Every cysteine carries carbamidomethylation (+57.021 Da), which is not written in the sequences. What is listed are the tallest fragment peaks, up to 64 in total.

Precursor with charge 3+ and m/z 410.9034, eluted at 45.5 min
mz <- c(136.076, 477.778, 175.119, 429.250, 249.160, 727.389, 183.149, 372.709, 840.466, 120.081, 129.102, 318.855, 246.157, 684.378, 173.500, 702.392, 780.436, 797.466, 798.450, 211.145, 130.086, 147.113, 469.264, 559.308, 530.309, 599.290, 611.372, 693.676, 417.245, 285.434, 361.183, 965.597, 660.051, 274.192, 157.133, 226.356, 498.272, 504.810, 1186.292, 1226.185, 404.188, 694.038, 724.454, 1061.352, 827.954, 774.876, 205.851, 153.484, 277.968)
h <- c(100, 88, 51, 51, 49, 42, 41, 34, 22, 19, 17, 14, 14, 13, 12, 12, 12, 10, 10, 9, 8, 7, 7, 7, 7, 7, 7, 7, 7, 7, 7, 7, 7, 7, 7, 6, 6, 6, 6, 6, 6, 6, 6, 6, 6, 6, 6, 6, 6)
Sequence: LYPIGNRLER
Match confidence: 0.99
Could also be: none found
Modified residues: none; Precursor error: +0.3 ppm; Explained intensity: 65%; Measured neutral mass: 1229.688 Da; Order not shown by the fragments: G5-R7, L8-E9
Assigned peaks: [(136.076, "imm. Y"), (175.119, "y1"), (183.149, "int PI-28"), (211.145, "int PI"), (249.160, "a2"), (318.855, "y8^3"), (372.709, "y6^2"), (417.245, "y3"), (429.250, "y7^2"), (469.264, "y8-17^2"), (477.778, "y8^2"), (559.308, "y9^2"), (727.389, "y6-17"), (840.466, "y7-17")]

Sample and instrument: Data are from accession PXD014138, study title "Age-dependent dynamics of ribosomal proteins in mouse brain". The sample was prepared from Mus musculus. Sample details: strain: CD-1 IGS. The digestion used trypsin. Acquisition instrument: Orbitrap Fusion.